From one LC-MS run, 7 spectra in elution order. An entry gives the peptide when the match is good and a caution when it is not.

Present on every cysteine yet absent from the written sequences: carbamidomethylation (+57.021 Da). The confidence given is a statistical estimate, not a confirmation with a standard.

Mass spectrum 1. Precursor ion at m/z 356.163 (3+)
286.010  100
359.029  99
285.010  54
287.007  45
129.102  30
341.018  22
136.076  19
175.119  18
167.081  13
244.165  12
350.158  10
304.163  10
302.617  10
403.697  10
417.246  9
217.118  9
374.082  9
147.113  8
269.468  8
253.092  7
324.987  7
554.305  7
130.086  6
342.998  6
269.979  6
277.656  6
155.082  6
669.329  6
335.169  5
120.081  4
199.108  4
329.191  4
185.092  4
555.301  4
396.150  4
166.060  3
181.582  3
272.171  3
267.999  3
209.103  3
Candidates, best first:
#1 EMHDHLER | fairly high
Bond coverage: 6 of 7
Matched peaks: 175.119 y1; 350.158 prec-H2O+++; 304.163 y2; 403.697 y6++; 417.246 y3; 269.468 y6+++; 554.305 y4; 277.656 y4++; 669.329 y5; 335.169 y5++

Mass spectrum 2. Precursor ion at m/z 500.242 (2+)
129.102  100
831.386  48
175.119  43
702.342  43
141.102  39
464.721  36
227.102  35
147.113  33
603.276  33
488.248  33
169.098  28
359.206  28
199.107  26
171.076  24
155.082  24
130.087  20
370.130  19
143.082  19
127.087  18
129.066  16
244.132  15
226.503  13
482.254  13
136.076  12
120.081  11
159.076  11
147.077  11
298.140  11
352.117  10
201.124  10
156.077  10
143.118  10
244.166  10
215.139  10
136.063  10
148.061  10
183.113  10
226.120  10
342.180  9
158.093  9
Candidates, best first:
#1 APEVDEPSR | high
Bond coverage: 7 of 8
Matched peaks: 831.386 y7; 175.119 y1; 702.342 y6; 141.102 a2; 464.721 y8++; 227.102 int PE; 603.276 y5; 488.248 y4; 169.098 b2; 359.206 y3; 199.107 int PE-CO; 298.140 b3; 342.180 y3-NH3; 158.093 y1-NH3

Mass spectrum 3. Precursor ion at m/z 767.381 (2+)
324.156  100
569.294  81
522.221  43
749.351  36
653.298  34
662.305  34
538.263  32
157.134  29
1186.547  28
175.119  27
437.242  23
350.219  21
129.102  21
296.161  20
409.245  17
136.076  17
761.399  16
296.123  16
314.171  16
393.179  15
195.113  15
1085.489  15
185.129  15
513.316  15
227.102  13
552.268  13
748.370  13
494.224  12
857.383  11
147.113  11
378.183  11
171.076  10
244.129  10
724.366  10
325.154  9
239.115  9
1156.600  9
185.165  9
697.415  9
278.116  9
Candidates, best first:
#1 AIEGDSTVTM(+15.99)PIQR | fairly high
Bond coverage: 5 of 13
Matched peaks: 157.134 a2; 175.119 y1; 296.161 b3-H2O; 761.399 y6; 314.171 b3; 185.129 b2; 513.316 y4; 1156.600 y11-CH4SO

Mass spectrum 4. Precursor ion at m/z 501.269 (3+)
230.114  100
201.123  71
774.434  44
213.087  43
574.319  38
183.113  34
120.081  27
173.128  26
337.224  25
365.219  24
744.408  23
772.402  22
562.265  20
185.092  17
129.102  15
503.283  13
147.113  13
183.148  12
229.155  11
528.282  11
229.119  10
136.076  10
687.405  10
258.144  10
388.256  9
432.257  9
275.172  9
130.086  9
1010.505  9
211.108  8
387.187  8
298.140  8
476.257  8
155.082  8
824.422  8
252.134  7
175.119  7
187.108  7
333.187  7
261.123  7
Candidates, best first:
#1 LGLAHWGTSFVTGR | low
#2 LGIAHWGTSFVTGR | low
Leucine and isoleucine cannot be told apart here.
Matched peaks, taking the likeliest candidate: 120.081 imm(F); 337.224 b4-H2O; 432.257 y4; 1010.505 y9; 824.422 y8; 175.119 y1; 333.187 y3

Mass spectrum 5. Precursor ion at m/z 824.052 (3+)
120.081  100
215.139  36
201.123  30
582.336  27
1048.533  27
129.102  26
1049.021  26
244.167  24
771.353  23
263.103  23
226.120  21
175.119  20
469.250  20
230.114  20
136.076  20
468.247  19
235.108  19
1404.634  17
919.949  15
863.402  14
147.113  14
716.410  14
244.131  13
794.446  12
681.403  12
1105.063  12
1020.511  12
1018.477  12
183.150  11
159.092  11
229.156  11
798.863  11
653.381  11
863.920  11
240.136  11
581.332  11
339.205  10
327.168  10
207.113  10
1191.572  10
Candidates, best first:
#1 (+42.01)-ASFSPTQIFEEGTTEEKGENAR | low
Matched peaks: 120.081 imm(F); 175.119 y1; 1018.477 y18++; 798.863 y14++; 327.168 int PTQ; 1191.572 y11

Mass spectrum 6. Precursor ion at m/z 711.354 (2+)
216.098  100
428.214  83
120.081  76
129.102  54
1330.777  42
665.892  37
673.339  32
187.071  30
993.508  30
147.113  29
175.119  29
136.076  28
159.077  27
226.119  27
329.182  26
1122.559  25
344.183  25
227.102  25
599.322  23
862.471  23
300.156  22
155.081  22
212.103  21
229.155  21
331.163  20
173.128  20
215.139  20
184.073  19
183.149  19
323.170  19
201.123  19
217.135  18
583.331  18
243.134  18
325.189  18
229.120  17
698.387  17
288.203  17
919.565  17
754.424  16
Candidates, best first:
#1 DAIEMSWDLLTK | fairly high
Bond coverage: 5 of 11
Protein: Alanine--tRNA ligase (ALA1, A0ABP0ANR3)
Matched peaks: 129.102 y1-H2O; 187.071 b2; 993.508 y8; 147.113 y1; 159.077 a2; 1122.559 y9; 862.471 y7; 300.156 b3

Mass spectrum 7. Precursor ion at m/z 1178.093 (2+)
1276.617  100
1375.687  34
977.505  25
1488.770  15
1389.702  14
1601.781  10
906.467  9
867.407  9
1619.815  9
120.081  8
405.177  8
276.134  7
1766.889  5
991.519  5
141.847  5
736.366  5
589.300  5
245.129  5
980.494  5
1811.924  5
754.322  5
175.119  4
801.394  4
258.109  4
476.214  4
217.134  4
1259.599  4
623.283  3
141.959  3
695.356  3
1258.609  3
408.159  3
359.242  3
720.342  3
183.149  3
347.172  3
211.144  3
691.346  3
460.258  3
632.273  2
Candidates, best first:
#1 LAFQEFMIVPSDAPSFSEALR | high
Bond coverage: 10 of 20
Matched peaks: 1276.617 y12; 1375.687 y13; 977.505 y9; 1488.770 y14; 906.467 y8; 867.407 b7; 1619.815 y15; 120.081 imm(F); 405.177 int FQE; 276.134 int FQ; 1766.889 y16; 736.366 b6; 589.300 b5; 980.494 b8; 175.119 y1; 258.109 int QE; 476.214 int AFQE; 1259.599 y12-NH3; 1258.609 y12-H2O; 408.159 int EFM; 359.242 y3; 347.172 int AFQ; 460.258 b4

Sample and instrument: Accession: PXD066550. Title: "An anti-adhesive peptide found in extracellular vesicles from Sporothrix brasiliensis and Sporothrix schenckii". Sample origin: Sporothrix sp. For digestion, trypsin was used. The measurements used Orbitrap Exploris 480 as the mass spectrometer and HCD for fragmentation.